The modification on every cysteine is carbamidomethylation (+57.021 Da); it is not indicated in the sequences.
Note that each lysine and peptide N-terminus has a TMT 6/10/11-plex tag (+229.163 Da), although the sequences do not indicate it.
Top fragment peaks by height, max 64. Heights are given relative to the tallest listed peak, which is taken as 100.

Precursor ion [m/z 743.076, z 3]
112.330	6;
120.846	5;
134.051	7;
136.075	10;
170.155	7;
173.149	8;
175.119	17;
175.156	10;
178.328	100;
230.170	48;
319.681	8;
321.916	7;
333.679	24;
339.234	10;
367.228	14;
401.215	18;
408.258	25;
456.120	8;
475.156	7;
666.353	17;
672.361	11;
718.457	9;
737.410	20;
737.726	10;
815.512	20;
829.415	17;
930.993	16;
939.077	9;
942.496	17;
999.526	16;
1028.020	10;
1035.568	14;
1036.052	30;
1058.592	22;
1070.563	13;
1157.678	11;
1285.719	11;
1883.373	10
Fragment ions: 175.119 [y1+ +R]; 718.457 [y3+ +WK]; 815.512 [y4+ +P]; 408.258 [y4++]; 1058.592 [y6+ +NE]; 1285.719 [y8+ +QV]; 930.993 [y13++]; 367.228 [b1+ +H]; 666.353 [b4+ +GNQ]; 333.679 [b4++]; 829.415 [b5+ +Y]; 942.496 [b6+ +I]; 1070.563 [b7+ +Q]; 339.234 [a1+]; 136.075 [imm(Y)]; 230.170 [tag ion]
Matches:
#1 HGNQYIQVNEPWKR - 99%
Modifications: only the fixed ones
Elemental formula: C95[13C]8H157N27[15N]2O26
Share of listed intensity explained: 47%
Backbone bonds with an ion: 9 of 13
Source protein: Methionine--tRNA ligase, cytoplasmic (MARS1, P56192)
Location: 714-727
Observed mass: 2226.206 Da
Order not fixed by the main ion series: G2-Q4, N9-E10, W12-K13

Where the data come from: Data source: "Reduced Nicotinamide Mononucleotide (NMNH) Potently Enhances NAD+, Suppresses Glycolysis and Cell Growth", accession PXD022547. Species of origin: Homo sapiens. Digestion was done with trypsin. Run on Orbitrap Fusion Lumos, fragmented with HCD.